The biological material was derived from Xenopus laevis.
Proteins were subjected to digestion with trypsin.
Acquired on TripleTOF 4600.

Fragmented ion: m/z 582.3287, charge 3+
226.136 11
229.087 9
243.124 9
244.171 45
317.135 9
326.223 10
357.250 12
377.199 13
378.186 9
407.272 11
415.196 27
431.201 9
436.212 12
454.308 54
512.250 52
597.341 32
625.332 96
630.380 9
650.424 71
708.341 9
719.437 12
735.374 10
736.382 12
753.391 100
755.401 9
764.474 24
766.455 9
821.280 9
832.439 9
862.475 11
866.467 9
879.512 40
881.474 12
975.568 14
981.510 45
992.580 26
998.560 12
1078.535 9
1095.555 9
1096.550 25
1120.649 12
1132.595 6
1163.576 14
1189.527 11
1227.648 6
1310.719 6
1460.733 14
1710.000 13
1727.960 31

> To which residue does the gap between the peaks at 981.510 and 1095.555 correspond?
The residue mass of asparagine (N) is 114.043, which matches the gap of 114.045.

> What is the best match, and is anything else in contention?
REEPLQLDNPVPLPK [0.99]

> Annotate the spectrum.
357.250 y3
454.308 y4
650.424 y6
764.474 y7
992.580 y9
1120.649 y10
415.196 b3
512.250 b4
625.332 b5
753.391 b6
377.199 b6 2+
866.467 b7
981.510 b8
1095.555 b9
862.475 y8-NH3
975.568 y9-NH3
735.374 b6-H2O
1078.535 b9-NH3
597.341 a5

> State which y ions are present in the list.
y3, y4, y6, y7, y9 and y10.

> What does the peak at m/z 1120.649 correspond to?
The identity of the m/z 1120.649 peak is y10: the last 10 residues (QLDNPVPLPK), charge 1+.